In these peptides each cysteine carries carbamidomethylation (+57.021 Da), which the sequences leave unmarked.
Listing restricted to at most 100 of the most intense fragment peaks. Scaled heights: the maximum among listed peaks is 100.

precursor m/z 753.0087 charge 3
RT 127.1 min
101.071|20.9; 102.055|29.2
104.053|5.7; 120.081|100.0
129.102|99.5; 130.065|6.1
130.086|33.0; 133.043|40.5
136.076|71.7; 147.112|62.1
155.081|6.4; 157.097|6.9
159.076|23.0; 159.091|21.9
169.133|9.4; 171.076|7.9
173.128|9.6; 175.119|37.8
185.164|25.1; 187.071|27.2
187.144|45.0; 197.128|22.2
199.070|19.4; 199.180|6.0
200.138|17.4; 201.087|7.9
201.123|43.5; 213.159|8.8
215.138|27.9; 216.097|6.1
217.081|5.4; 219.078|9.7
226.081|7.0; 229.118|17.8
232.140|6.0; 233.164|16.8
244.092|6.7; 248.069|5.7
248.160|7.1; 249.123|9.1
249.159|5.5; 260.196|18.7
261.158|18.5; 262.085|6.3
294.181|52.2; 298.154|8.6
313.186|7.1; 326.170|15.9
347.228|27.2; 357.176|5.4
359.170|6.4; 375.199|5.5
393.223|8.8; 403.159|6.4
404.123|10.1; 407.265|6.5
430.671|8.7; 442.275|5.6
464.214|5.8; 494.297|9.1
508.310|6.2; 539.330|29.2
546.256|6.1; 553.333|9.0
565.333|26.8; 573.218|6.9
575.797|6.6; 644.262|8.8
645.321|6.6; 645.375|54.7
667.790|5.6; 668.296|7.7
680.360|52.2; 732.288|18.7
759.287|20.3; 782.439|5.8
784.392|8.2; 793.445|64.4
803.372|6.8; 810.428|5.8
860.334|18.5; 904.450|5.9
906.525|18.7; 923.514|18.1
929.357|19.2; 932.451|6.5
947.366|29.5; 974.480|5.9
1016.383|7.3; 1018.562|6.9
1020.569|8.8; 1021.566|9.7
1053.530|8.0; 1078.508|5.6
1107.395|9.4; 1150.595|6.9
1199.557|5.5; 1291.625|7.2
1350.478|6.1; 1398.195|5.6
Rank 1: DAERGDDTSCENLLDAFSIK via the M+1 peak
Certainty: fairly high, 90%
Next best: none
Chemical formula: C92H146N26O38S | From protein: Nesprin-2 (SYNE2, Q8WXH0) | Location: 1390-1409 | Residues whose order the peaks leave open: D1-A2, E3-D6
Explained peaks: {"147.112": "y1", "260.196": "y2", "347.228": "y3", "494.297": "y4", "565.333": "y5", "680.360": "y6", "793.445": "y7", "906.525": "y8", "1020.569": "y9", "187.071": "b2", "644.262": "b6", "759.287": "b7", "860.334": "b8", "430.671": "b8++", "947.366": "b9", "1107.395": "b10", "1350.478": "b12", "732.288": "b13++", "129.102": "y1-H2O", "130.086": "y1-NH3", "1291.625": "y11-H2O", "929.357": "b9-H2O", "159.076": "a2", "357.176": "int(ENL)", "404.123": "int(CEN)", "102.055": "E immonium", "120.081": "F immonium", "133.043": "C(cam) immonium", "1021.566": "y9 isotope"}

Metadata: The analysed material came from Homo sapiens. Proteolytic enzyme: trypsin. Fragmentation used: HCD.